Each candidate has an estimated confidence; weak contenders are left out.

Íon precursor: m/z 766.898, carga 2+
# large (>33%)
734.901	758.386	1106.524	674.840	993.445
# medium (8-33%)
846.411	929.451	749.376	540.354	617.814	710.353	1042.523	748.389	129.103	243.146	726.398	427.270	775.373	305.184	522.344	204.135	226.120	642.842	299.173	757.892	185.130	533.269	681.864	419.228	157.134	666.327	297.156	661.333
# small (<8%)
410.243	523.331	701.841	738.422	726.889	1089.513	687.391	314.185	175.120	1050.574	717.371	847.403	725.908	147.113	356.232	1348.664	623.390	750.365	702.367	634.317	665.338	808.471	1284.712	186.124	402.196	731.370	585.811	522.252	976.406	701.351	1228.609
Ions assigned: y1 +K = 147.113; y2 +G = 204.135; y3 +T = 305.184; y4 +N = 419.228; y5 +N = 533.269; y6 +Q = 661.333; y7 +N = 775.373; y8 +A = 846.411; y9 +M[+15.9949] = 993.445; y10 +L = 1106.524; y11++ +K = 617.814; y12 +N = 1348.664; y12++ = 674.840; y13++ +A = 710.353; b2 +LA = 185.130; b3 +N = 299.173; b4 +K = 427.270; b5 +L = 540.354; b6 +M[+15.9949] = 687.391; b11 = 1228.609; b12++ +T = 665.338; y1-H2O = 129.103; y2-H2O = 186.124; y4-NH3 = 402.196; y9-CH4SO = 929.451; y9-NH3 = 976.406; y10-NH3 = 1089.513; y12-CH4SO++ = 642.842; y12-NH3++ = 666.327; y13-H2O++ = 701.351; y13-NH3++ = 701.841; b4-NH3 = 410.243; b5-H2O = 522.344; b5-NH3 = 523.331; b6-CH4SO = 623.390; b8-CH4SO = 808.471; b10-CH4SO = 1050.574; a2 = 157.134; parent-CH4SO++ = 734.901; parent-H2O++ = 757.892; parent-NH3++ = 758.386; internal-NK = 243.146; internal-ANK = 314.185; internal-NKL = 356.232
Interpretation: LANKLM[+15.9949]ANQNNTGK 0.99
PTMs: oxidation on M6
Elemental formula: C62H109N21O22S
Share of listed intensity explained: 79%
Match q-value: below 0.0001
Residues whose order the peaks leave open: none

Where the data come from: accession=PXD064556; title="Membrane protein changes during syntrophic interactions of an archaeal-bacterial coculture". The study's record names Nitratidesulfovibrio vulgaris str. Hildenborough and Methanococcus maripaludis S2. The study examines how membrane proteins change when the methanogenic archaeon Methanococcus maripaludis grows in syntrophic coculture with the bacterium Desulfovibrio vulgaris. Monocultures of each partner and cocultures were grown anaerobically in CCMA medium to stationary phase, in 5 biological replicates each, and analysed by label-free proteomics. Sample conditions: material: whole cells; medium: CCMA medium, anaerobic, 37 °C; time: stationary phase. The proteins underwent trypsin digestion. Acquisition: HCD on Orbitrap Exploris 480.